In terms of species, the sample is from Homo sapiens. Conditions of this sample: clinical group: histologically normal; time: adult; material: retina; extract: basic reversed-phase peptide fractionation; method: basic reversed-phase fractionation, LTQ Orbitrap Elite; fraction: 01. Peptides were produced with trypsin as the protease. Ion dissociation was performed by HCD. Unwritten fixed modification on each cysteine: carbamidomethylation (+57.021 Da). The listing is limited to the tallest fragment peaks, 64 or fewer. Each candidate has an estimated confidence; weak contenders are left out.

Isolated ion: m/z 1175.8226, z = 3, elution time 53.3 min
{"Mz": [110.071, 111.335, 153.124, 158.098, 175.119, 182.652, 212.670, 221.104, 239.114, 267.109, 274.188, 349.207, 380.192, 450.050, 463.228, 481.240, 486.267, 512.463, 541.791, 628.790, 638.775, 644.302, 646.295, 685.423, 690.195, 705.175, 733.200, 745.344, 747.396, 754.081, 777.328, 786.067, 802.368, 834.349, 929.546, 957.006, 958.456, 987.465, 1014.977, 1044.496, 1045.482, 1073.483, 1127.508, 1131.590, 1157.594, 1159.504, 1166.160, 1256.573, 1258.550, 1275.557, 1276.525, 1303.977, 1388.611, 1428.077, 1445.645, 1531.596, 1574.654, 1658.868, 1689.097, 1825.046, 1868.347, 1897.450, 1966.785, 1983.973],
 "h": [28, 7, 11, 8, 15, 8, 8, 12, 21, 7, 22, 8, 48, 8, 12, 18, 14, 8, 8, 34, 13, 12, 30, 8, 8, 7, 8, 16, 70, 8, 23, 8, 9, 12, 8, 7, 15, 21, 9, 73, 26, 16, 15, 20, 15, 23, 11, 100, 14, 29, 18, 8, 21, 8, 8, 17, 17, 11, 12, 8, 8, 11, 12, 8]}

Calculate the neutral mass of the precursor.
Applying (m/z − 1.00728) × 3 yields 3524.446 Da.

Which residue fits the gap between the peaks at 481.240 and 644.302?
The spacing comes out at 163.062. That corresponds to tyrosine (Y), residue mass 163.063.

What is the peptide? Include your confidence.
1) IEHTYTGGVDSDLGEAM(ox)SDCDPDGPLMCHTTK - very high

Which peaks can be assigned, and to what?
ion	m/z
y3	349.207
y4	486.267
y5	646.295
y6	777.328
y8	987.465
y9	1044.496
y10	1159.504
y11	1256.573
y11^2	628.790
b3	380.192
b4	481.240
b5	644.302
b6	745.344
b7	802.368
b9	958.456
b10	1073.483
b12	1275.557
b13	1388.611
b14	1445.645
b4-18	463.228
internal HT-18	221.104
internal HT	239.114
internal EH	267.109
imm. H	110.071